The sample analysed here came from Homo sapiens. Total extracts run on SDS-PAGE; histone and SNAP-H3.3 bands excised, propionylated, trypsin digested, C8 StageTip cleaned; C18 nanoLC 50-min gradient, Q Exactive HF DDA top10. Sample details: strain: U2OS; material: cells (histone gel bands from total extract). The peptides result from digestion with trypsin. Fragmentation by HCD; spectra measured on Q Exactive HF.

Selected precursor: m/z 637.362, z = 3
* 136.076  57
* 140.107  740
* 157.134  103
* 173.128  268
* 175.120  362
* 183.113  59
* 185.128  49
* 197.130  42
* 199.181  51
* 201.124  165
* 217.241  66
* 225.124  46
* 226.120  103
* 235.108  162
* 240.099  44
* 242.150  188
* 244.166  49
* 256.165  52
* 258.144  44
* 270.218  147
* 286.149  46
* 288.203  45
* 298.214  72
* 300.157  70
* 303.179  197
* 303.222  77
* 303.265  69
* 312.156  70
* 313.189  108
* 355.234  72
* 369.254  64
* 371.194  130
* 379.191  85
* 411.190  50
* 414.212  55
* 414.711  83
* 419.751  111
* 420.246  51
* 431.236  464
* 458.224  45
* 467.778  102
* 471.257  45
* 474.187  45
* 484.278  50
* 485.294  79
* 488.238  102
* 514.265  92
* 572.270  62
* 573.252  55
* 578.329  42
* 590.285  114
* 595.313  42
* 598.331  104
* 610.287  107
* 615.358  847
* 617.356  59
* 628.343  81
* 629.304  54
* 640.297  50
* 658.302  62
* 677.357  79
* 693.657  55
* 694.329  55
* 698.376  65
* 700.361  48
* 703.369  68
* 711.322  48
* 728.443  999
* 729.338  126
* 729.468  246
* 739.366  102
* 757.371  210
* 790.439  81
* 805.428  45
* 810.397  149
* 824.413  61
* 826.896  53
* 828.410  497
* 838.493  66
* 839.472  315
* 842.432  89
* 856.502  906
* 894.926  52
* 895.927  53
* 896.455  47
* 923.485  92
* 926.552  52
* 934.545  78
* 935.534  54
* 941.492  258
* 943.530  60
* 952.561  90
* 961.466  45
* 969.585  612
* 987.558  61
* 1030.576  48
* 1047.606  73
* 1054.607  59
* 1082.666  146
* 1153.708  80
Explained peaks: 157.134 [int AI-CO]; 173.128 [a2]; 175.120 [y1]; 183.113 [b2-H2O]; 185.128 [int AI]; 201.124 [b2]; 242.150 [int LQ]; 256.165 [int K[+56.0262]A]; 270.218 [int LK[+56.0262]-CO]; 286.149 [y2-NH3]; 298.214 [int LK[+56.0262]]; 300.157 [int DK[+56.0262]]; 303.179 [y2]; 312.156 [b3-H2O]; 313.189 [int K[+56.0262]Q]; 355.234 [int ILQ]; 371.194 [int DK[+56.0262]A]; 379.191 [b6^2]; 414.212 [y3-NH3]; 414.711 [b7^2]; 420.246 [y6-NH3^2]; 431.236 [y3]; 458.224 [b4]; 471.257 [b8^2]; 474.187 [int TEQD]; 484.278 [int DK[+56.0262]AI]; 485.294 [y7^2]; 573.252 [b5]; 598.331 [y4-NH3]; 615.358 [y4]; 728.443 [y5]; 739.366 [b6-H2O]; 757.371 [b6]; 810.397 [b7-H2O]; 828.410 [b7]; 839.472 [y6-NH3]; 856.502 [y6]; 923.485 [b8-H2O]; 941.492 [b8]; 952.561 [y7-NH3]; 969.585 [y7]; 1082.666 [y8]; 1153.708 [y9]
Call: VTEQDK[+56.0262]AILQLK[+56.0262]QQR (high)
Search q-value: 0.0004
Taxon: Homo sapiens
Observed mass: 1909.064 Da